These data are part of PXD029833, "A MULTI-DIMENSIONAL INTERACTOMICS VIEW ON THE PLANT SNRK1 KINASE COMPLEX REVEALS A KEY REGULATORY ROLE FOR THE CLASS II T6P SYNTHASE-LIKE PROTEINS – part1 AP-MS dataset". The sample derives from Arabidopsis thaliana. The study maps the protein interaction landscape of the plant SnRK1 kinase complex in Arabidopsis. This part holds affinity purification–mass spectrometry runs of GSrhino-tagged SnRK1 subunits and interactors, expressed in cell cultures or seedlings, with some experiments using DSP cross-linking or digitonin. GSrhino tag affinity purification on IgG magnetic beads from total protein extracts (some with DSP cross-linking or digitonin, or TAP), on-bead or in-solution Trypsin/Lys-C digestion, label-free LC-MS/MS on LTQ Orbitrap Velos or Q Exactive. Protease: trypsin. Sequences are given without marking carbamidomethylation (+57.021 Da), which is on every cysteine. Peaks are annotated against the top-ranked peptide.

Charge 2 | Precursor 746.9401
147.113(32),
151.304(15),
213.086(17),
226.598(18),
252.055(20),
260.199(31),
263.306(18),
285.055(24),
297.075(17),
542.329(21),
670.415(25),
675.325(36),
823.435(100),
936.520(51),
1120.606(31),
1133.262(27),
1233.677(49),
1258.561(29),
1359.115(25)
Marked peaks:
- y1, 147.113
- y2, 260.199
- b7, 823.435
- b8, 936.520
- b10, 1120.606
- b11, 1233.677
Proposed peptide: (-17.03)-QRVELVDLPSLIK 90%
Mods: cyclisation to pyroglutamate on the N-terminus | Precursor mass error: -0.3 ppm | Bonds covered: 5 of 12 | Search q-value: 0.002 | Observed mass: 1491.866 Da | Order taken from the database: Q1-D7, P9-S10